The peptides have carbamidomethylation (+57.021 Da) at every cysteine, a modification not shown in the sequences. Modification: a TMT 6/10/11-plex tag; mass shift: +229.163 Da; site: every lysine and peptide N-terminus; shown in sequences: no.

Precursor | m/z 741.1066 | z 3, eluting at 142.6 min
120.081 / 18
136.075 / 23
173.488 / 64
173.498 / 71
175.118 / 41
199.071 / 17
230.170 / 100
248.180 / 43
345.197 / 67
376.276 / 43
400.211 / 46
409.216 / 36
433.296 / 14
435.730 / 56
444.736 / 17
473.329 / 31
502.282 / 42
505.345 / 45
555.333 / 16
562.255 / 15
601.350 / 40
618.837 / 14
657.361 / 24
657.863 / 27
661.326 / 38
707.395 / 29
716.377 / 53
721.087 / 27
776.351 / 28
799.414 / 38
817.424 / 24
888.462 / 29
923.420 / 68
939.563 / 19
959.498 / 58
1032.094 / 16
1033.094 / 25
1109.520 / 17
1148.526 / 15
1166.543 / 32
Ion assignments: y1 376.28; y4++ 505.35; b1 345.20; b3 555.33; Y immonium 136.08; whole tag 230.17
Assignment: DPLNETVVDLYKK - high, 90%
Chemical formula: C93[13C]12H172N19[15N]3O29; Calculated mass: 2220.2974 Da; Intensity explained: 21%; Cleavages seen: 4 of 12
Another precursor seems to contribute: GTGGVDTAAVGSVFDVSNADR (3+, m/z 742.04): y1 175.12; b4 502.28; y5 562.26; b5 601.35; y6 661.33; b6 716.38; y7 776.35; b7 817.42; b8 888.46; y8 923.42; b9 959.50; y10 1109.52; y11 1166.54

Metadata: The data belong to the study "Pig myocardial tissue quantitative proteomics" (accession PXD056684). The sample is from Sus scrofa domesticus. Sample details: strain: Large White; material: myocardial tissue. Enzyme: trypsin. Fragmentation was carried out by HCD, with Orbitrap Fusion as the instrument.